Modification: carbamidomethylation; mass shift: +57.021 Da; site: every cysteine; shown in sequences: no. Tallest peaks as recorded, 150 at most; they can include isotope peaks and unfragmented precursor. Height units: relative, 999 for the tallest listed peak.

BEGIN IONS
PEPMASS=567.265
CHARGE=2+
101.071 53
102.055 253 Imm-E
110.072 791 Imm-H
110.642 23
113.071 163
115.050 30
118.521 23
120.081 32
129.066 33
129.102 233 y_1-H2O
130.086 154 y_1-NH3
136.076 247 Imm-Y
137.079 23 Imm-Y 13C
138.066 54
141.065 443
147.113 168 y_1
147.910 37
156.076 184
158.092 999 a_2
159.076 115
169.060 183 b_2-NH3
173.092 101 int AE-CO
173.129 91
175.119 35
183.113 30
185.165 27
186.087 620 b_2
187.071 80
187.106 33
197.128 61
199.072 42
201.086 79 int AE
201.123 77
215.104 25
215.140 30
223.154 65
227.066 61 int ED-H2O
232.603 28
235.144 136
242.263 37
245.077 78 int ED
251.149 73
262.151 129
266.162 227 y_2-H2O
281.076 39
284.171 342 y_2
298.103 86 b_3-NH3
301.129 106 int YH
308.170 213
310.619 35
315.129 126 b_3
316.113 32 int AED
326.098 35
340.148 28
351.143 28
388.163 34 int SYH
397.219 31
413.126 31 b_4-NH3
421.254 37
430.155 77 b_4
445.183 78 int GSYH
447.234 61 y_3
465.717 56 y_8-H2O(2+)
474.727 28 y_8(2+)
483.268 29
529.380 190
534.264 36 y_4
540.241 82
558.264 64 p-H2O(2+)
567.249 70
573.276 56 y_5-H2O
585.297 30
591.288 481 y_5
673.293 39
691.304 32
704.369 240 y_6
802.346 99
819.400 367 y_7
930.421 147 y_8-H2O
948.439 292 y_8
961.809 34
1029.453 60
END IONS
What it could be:
- NAEDLGSYHK, high
Intensity explained: 68%
Backbone bonds with an ion: 8 of 9
Source protein: Proteasome core particle subunit alpha 6 (DASC09_039890, A0AAV5QPP7)
Position in protein: 52-61
Order not fixed by the main ion series: N1-A2

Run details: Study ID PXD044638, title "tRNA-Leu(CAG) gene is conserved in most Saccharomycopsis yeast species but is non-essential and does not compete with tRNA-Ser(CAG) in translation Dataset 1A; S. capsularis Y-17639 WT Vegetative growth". Sample from Saccharomycopsis capsularis. Sample details: strain: NRRL Y-17639; genotype: wild type; material: cells; medium: YPD agar; time: vegetative growth, 3 days. The protease here was trypsin. The instrument in this experiment was Q Exactive. Peaks come from MaxQuant's processed lists, in which most multiply charged fragments are given as 1+.